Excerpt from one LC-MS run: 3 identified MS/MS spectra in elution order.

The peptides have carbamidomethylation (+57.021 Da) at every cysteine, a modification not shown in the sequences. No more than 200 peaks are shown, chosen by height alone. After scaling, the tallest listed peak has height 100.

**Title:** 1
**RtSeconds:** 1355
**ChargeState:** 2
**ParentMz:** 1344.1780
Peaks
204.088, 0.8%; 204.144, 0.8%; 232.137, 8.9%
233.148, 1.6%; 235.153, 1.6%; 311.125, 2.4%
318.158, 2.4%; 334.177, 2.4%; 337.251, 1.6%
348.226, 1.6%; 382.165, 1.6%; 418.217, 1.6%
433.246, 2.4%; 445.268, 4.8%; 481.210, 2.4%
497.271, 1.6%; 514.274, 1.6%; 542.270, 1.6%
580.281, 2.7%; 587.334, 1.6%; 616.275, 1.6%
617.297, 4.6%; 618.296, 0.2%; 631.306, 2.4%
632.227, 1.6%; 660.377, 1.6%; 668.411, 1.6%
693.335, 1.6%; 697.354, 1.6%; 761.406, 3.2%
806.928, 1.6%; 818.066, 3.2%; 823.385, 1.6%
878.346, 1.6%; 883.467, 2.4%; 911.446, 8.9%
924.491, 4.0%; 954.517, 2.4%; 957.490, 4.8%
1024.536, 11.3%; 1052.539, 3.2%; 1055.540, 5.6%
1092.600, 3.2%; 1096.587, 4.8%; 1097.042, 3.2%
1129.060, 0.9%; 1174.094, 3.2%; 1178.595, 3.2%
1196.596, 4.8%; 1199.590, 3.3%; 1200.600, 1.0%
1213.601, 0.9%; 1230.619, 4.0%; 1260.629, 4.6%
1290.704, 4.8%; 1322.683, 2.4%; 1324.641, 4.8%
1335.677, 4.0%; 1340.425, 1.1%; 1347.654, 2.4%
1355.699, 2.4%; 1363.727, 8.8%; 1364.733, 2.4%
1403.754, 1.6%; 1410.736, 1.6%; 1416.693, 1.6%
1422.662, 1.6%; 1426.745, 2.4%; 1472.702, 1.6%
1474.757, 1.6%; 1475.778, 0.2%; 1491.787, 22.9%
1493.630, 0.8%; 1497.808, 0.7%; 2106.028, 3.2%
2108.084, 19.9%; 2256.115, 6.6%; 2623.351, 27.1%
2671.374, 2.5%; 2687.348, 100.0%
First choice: YVAVM[+15.9949]PPHIGDQPLTGAYTVTLDGR - 0.99
Modifications: oxidation on M5
Elemental formula: C120H187N31O37S
Monoisotopic mass: 2686.3425 Da
Species: Homo sapiens
Precursor neutral mass: 2686.341 Da
Order not shown by the fragments: Y1-A3, G10-D11, P13-T15, G16-A17, Y18-T19, V20-D23, G24-R25
Assignments:
2687.348: prec
1491.787: y14
2108.084: y20
1024.536: b9
232.137: y2
911.446: b8
1363.727: y13
957.490: y18^2+
1196.596: b11
1324.641: b12
924.491: y8
1335.677: prec-NH3^2+
1052.539: y10
580.281: b5
334.177: b3
1364.733: y13 13C
433.246: b4
660.377: y6
1474.757: y14-NH3

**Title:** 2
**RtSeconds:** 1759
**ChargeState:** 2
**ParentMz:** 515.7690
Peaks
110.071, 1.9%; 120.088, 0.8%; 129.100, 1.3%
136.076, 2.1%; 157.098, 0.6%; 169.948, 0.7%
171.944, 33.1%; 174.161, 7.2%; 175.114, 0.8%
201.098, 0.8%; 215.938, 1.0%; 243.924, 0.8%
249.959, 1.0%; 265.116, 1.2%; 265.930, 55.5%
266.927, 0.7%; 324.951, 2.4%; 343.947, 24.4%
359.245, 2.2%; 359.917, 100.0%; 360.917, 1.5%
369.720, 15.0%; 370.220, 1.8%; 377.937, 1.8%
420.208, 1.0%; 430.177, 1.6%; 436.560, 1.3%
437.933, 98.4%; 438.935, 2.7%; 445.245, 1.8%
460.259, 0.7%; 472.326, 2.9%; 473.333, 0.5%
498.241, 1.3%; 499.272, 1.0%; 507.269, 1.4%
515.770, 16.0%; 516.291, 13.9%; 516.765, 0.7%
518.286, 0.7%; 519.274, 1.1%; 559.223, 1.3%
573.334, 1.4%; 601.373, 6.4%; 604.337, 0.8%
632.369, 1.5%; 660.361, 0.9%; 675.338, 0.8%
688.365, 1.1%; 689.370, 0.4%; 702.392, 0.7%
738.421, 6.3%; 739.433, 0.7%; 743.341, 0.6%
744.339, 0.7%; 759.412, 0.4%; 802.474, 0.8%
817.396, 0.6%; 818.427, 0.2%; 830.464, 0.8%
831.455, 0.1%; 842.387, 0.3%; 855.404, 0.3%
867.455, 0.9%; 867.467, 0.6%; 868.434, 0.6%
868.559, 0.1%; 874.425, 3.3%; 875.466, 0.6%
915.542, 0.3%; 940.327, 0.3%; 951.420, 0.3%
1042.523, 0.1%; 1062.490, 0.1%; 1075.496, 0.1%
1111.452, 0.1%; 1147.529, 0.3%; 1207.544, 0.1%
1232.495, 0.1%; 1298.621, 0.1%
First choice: YEHELALR - 0.90
Modifications: none
Elemental formula: C46H71N13O14
Monoisotopic mass: 1029.5243 Da
Species: Homo sapiens
Precursor neutral mass: 1029.523 Da
Order not shown by the fragments: L7-R8
Assignments:
369.720: y6^2+
601.373: y5
738.421: y6
472.326: y4
359.245: y3
136.076: Imm-Y
110.071: Imm-H
370.220: y6^2+ 13C
430.177: b3
507.269: prec-NH3^2+
559.223: b4
265.116: a2
743.341: b6
867.467: y7
473.333: y4 13C

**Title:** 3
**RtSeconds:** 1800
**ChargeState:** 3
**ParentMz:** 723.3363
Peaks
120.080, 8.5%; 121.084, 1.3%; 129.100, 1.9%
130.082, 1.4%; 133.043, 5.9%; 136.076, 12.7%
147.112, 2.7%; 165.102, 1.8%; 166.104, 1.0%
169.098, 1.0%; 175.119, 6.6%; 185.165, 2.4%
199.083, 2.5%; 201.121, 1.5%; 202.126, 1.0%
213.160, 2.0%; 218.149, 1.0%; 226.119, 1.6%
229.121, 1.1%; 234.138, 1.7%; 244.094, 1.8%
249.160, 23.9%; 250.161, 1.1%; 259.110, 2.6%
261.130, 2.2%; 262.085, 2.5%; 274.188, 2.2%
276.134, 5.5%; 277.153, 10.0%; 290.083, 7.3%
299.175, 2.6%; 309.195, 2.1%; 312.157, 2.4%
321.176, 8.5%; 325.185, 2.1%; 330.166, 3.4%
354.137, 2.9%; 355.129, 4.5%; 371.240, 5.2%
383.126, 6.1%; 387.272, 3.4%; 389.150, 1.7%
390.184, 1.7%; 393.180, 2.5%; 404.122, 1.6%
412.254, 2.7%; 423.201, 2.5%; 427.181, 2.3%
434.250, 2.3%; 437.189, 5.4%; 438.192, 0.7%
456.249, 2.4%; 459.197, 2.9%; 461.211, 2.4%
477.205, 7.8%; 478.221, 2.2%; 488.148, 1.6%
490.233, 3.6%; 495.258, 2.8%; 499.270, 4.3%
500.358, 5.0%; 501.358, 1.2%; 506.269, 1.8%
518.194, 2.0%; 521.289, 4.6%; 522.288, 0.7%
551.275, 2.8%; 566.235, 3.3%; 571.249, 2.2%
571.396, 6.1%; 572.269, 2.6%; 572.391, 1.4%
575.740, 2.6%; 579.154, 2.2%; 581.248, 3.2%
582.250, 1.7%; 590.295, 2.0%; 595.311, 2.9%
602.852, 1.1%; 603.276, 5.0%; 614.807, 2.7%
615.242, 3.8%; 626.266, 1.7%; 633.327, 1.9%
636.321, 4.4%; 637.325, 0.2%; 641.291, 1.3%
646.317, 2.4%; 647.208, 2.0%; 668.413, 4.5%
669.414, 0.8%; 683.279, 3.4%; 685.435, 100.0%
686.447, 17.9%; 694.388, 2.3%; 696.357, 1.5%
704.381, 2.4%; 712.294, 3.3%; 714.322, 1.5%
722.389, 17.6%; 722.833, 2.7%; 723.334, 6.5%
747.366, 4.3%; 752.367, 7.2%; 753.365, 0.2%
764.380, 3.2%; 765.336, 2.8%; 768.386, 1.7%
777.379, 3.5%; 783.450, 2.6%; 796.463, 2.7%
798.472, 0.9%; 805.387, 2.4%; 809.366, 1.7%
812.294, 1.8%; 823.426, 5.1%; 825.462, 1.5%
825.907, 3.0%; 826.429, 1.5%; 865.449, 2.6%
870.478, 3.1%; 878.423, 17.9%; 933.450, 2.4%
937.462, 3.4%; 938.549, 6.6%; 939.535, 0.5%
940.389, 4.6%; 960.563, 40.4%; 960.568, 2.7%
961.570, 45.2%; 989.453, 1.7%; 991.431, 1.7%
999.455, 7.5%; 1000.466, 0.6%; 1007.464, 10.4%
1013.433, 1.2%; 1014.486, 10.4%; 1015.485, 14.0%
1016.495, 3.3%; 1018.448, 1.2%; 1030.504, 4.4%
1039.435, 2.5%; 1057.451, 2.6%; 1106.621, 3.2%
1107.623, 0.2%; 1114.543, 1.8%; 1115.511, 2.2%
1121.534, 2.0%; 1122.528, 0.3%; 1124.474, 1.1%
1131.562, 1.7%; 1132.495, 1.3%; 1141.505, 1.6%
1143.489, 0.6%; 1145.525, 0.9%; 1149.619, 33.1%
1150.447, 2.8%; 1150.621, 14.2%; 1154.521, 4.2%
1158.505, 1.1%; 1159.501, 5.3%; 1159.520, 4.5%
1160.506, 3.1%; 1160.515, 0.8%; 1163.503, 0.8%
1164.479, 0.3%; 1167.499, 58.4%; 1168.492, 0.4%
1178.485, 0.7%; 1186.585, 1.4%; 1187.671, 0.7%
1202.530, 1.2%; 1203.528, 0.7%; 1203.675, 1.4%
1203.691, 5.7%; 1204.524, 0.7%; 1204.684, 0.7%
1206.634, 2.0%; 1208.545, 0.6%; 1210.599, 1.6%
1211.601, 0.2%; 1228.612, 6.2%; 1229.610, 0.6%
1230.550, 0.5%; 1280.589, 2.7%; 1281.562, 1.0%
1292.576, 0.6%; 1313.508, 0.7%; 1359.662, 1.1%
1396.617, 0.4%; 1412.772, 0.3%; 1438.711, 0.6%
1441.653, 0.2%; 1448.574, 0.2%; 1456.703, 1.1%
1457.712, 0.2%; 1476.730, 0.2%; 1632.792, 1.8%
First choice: VECEPPPMPTCSNGLQPVR - 0.90
Modifications: only the fixed ones
Elemental formula: C90H146N26O30S3
Monoisotopic mass: 2166.9860 Da
Species: Homo sapiens
Precursor neutral mass: 2166.987 Da
Order not shown by the fragments: V1-E2, P7-M8, N13-Q16
Assignments:
175.119: y1
723.334: prec^3+
1228.612: y11
133.043: Imm-C(cam)
371.240: y3
940.389: b8
1030.504: y9
615.242: b5
777.379: y14^2+
712.294: b6
870.478: y8
825.907: y15^2+
614.807: y11^2+
783.450: y7
274.188: y2
518.194: b4
1632.792: y15-H2O
1131.562: y10
389.150: b3
1210.599: y11-H2O
201.121: a2
229.121: b2
1456.703: y13
1229.610: y11 13C
1457.712: y13 13C
1211.601: y11-H2O 13C

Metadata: The study covers Homo sapiens and Trypanosoma cruzi cruzi. Mucin homogenised, Con A then albumin/IgG depletion columns, acetone precipitation, EasyPep trypsin digestion; nanoLC on TripleTOF 6600+, pooled DDA runs for spectral library, samples by SWATH DIA. For digestion, trypsin was used. Mass spectrometer: TripleTOF 6600.